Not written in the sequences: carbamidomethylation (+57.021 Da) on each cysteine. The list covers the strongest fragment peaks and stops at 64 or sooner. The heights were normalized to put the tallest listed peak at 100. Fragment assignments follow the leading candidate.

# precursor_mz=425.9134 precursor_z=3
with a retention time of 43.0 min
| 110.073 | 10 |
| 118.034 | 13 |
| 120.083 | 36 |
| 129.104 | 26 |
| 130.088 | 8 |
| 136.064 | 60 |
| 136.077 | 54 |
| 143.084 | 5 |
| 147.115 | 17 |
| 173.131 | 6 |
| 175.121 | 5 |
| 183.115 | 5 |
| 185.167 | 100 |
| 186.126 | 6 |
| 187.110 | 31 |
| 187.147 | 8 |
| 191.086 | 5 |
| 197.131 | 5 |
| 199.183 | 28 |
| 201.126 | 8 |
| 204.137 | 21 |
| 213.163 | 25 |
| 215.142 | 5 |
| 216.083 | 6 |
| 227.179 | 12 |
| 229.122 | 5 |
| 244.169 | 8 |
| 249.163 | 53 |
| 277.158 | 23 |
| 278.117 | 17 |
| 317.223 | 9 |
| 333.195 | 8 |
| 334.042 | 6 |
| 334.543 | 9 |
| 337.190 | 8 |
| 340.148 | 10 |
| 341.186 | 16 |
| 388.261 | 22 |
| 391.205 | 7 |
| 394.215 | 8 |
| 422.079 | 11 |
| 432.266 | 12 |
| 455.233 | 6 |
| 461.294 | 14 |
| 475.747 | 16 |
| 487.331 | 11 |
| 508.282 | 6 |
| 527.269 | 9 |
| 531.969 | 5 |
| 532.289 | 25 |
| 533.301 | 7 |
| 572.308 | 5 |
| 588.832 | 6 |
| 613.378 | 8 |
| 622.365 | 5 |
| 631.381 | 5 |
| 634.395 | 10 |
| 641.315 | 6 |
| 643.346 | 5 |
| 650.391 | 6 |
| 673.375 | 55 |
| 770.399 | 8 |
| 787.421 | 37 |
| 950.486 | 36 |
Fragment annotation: 129.10: y1-H2O | 130.09: y1-NH3 | 136.08: imm Y | 147.12: y1 | 185.17: a2 | 199.18: II-CO internal | 213.16: b2 | 227.18: II internal | 249.16: IY-CO internal | 277.16: IY internal | 278.12: YN internal | 333.20: y2 | 337.19: y5^2 | 341.19: PDK internal | 391.21: IYN internal | 394.22: y6^2 | 455.23: NPDK internal | 461.29: y3 | 475.75: y7^2 | 527.27: PDKW internal | 532.29: y8^2 | 588.83: y9^2 | 673.38: y5 | 770.40: y6-NH3 | 787.42: y6 | 950.49: y7
Peptide call: VIIYNPDKWK (prob. 99%)
Modifications: none
Calculated mass: 1274.7023 Da
Matched intensity: 60%
Bonds covered: 8 of 9
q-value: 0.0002
Taxon: Carnobacterium maltaromaticum
Precursor neutral mass: 1274.718 Da

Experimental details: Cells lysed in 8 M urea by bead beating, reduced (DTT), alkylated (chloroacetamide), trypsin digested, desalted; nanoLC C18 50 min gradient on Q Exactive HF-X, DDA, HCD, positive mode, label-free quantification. Experimental condition: material: bacterial cells; medium: meat simulation medium; time: exponential growth phase. The protein sample was treated with trypsin for digestion. Acquired on Q Exactive HF-X with HCD.